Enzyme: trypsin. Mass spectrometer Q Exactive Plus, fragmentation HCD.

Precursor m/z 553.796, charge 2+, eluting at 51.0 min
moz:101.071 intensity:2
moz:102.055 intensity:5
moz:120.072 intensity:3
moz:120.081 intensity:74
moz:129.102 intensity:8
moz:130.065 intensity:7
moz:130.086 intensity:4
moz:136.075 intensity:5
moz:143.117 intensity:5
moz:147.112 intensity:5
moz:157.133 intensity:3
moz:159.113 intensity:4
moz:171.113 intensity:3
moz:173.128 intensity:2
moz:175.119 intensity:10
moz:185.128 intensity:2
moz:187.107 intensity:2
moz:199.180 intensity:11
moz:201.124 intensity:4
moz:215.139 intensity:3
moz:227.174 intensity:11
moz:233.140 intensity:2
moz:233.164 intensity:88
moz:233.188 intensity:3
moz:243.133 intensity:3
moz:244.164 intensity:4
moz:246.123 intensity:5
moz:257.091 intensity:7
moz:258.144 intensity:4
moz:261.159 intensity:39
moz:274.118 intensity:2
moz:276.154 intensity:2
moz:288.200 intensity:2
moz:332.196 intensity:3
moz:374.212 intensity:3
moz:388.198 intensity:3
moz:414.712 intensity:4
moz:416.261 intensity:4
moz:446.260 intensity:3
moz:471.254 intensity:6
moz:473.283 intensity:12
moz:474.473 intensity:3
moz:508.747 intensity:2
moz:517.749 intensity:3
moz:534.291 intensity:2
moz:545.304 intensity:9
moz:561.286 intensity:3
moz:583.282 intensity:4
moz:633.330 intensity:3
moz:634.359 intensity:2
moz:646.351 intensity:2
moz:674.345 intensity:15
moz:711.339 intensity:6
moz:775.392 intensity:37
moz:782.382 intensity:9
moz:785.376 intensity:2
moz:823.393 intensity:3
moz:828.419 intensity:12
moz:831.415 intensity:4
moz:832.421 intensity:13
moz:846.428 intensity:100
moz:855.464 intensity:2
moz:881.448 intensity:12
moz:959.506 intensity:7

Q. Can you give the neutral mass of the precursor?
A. Neutral mass: 1105.577 Da; formula: (m/z − 1.00728) × 2.

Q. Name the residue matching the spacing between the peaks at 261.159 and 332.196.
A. Gap of 71.037 observed, consistent with residue mass 71.037 for alanine (A).

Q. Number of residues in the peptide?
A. Residue count: 9.

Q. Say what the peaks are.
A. y1 (175.12), y2 (288.20), y3 (416.26), y4 (545.30), y5 (674.35), y6 (775.39), y6++ (388.20), y7 (846.43), y8 (959.51), b2 (261.16), b3 (332.20), y7-H2O (828.42), y7-H2O++ (414.71), y8-H2O++ (471.25), a2 (233.16), internal LA-CO (157.13), internal LA (185.13), imm Q (101.07), imm E (102.06), imm F (120.08)

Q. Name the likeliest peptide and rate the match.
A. FLATEEQIR 0.99
Further peaks fit a co-eluting peptide: LIVAGASAYSR, 2+, precursor 554.31. Ions: b2 (227.17), y5 (583.28), y7 (711.34), y8 (782.38), y9 (881.45)